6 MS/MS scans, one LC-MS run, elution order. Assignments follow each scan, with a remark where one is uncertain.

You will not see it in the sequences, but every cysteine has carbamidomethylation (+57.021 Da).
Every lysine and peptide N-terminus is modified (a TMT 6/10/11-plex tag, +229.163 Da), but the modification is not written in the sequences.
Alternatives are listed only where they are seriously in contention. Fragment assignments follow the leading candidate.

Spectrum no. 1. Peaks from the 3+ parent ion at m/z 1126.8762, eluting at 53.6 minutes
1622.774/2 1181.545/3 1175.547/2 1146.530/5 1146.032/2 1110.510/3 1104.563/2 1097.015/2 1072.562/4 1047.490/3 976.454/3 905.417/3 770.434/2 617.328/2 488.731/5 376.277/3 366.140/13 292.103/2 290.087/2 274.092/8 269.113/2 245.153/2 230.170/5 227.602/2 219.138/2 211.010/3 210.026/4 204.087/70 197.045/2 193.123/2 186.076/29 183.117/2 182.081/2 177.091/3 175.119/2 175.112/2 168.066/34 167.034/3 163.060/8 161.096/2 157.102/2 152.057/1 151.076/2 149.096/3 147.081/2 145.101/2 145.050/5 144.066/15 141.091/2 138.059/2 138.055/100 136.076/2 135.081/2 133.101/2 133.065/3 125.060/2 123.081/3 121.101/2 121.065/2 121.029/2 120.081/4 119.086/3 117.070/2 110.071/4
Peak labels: y1 +Y (182.08), y2 +S (269.11), b4 (617.33), b6 +CQ (905.42), b7 +A (976.45), b8 +A (1047.49), b9 +Q (1175.55), b13 (1622.77), b20^2+ (1110.51), b21^2+ +A (1146.03), b22^2+ +A (1181.55), immonium H (110.07), immonium F (120.08), immonium Y (136.08), whole tag (230.17), b21^2+ isotope (1146.53)
Sequence: AMANCQAAQGQYVHTGSSGAAATQSLFTASY (0.90)

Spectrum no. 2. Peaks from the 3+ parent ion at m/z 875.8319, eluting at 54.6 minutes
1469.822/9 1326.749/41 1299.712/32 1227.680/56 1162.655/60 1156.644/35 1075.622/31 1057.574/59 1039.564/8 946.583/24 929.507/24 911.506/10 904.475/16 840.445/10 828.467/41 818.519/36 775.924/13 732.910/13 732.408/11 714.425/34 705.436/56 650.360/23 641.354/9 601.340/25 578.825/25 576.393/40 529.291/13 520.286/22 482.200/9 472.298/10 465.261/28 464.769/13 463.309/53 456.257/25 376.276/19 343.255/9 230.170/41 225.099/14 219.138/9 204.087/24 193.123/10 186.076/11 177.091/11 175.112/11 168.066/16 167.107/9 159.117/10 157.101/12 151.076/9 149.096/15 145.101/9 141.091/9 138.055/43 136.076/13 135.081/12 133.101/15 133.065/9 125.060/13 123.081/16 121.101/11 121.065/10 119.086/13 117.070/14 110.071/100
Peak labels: y1 +K (376.28), y2 +S (463.31), y3 +I (576.39), y4 +Q(+0.98) (705.44), y5 +I (818.52), y6 +Q (946.58), y7 +E (1075.62), y8 +S (1162.66), y9 +H (1299.71), y9^2+ (650.36), y11 +AV (1469.82), b1 +I (343.26), b2 +E (472.30), b3 +E (601.34), b4 +L (714.43), b5 +N (828.47), b6 +T (929.51), b7 +Q (1057.57), b8 +V (1156.64), b9 +A (1227.68), b10 +V (1326.75), b11^2+ +H (732.41), b12^2+ +S (775.92), b13^2+ +E (840.45), b14^2+ +Q (904.48), y9-H2O^2+ (641.35), b6-H2O (911.51), b7-H2O (1039.56), internal HS (225.10), internal HSEQ (482.20), immonium H (110.07), whole tag (230.17), b11^2+ isotope (732.91)
Sequence: IEELNTQVAVHSEQIQ(+0.98)ISK (0.99)

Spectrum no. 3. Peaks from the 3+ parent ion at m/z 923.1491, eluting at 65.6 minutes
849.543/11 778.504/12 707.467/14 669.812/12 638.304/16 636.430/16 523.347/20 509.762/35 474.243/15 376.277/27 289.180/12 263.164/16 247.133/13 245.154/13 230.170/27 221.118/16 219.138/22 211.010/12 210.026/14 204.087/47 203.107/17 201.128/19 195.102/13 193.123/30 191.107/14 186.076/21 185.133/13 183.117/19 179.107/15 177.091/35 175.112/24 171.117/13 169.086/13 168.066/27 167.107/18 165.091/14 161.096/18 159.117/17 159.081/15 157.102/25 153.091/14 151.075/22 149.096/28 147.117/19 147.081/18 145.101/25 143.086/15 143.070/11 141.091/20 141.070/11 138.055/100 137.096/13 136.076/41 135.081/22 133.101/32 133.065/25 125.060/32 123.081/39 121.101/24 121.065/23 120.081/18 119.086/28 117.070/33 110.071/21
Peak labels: y1 +K (376.28), y2 +F (523.35), y3 +L (636.43), y4 +A (707.47), y5 +A (778.50), y6 +A (849.54), b7^2+ (474.24), b8^2+ +A (509.76), immonium H (110.07), immonium F (120.08), immonium Y (136.08), whole tag (230.17)
Sequence: THSYGTAAMGCVYMGTAAALFK via the M+1 peak (0.90)

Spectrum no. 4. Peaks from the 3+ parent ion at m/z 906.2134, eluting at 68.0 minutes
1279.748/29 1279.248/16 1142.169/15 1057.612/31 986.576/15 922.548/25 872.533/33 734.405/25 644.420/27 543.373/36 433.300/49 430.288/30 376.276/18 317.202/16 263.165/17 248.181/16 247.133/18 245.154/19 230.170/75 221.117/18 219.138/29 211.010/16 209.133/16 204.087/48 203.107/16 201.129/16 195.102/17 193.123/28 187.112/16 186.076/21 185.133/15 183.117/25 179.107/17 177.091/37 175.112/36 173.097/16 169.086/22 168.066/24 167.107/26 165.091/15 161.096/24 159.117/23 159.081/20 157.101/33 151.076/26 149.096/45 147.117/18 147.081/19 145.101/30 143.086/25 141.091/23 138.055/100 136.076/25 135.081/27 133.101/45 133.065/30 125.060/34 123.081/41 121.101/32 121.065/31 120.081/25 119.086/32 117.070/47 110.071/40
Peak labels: y1 +K (376.28), y2 +G (433.30), y4 +WD (734.41), y13^2+ (922.55), b1 +S (317.20), b2 +I (430.29), b3 +I (543.37), b4 +T (644.42), b6 +LD (872.53), b8 +GG (986.58), b9 +A (1057.61), b17^2+ (1142.17), whole tag (230.17)
Sequence: SIITLDGGALVQVQKWDGK via the M+1 peak (0.99)

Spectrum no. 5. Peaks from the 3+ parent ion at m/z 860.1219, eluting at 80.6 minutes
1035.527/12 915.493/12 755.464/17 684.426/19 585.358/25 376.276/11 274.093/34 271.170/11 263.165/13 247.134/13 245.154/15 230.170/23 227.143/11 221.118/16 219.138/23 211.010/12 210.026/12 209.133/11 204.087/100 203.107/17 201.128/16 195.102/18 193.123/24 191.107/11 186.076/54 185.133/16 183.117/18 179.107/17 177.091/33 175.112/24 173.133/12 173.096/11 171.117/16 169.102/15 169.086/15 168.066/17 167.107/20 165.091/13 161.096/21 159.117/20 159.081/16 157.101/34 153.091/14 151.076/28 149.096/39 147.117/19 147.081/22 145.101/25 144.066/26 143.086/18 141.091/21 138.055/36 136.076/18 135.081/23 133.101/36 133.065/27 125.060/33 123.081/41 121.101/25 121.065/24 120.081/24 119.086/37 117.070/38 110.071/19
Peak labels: y8 (1035.53), b4 (585.36), b5 +V (684.43), b6 +A (755.46), b7 +C (915.49), immonium F (120.08), whole tag (230.17)
Sequence: GAQVVACLSVNDVFVIEEWGR via the M+1 peak (0.45); else GAQVVACLSVN(+0.98)DVFVIEEWGR (0.05); else something else (0.50)

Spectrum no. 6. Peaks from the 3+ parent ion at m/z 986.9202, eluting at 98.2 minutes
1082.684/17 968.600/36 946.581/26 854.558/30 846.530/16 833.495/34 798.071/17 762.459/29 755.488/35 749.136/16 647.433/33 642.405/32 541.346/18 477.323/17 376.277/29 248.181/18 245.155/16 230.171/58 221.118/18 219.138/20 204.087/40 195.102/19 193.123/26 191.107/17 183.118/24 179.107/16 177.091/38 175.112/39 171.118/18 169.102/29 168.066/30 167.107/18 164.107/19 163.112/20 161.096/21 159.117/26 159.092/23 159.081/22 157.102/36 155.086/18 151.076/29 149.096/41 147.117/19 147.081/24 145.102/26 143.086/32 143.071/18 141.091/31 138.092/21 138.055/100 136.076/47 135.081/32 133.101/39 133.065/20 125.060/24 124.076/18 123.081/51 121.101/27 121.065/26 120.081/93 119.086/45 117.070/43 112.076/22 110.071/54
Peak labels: y1 +K (376.28), y2 +T (477.32), y4 +GI (647.43), y5 +N(+0.98) (762.46), y6 +A (833.50), y7 +I (946.58), b4 (642.41), b5 +L (755.49), b6 +V (854.56), b7 +N (968.60), immonium F (120.08), whole tag (230.17)
Sequence: VEAILVNIFGGIVNCAIIAN(+0.98)GITK (0.90)

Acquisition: The origin of the sample is Mus musculus. This study builds a tissue-resolved N-glycoproteome and proteome atlas of adult male and female C57BL/6N mice across 19 tissues to find sex-linked glycosylation differences. For each tissue, digests from five male and five female mice plus a pooled reference were TMT11plex-labelled, then analysed as HILIC-enriched glycopeptide and unenriched peptide fractions. RIPA lysis, acetone precipitation, reduction/alkylation, trypsin digestion, TMT11plex labelling per tissue (5 male, 5 female, pooled reference), ZIC-HILIC glycopeptide enrichment; nanoLC on Aurora column, Orbitrap Exploris 240, positive DDA, stepped HCD for glycopeptides. Sample details: strain: C57BL/6N; material: small intestine; extract: glycopeptide enriched (ZIC-HILIC); sex: 5 male and 5 female mice plus pooled reference in one TMT set. Enzymatic digestion was performed using trypsin. MS instrument: Orbitrap Exploris 240 | fragmentation: HCD.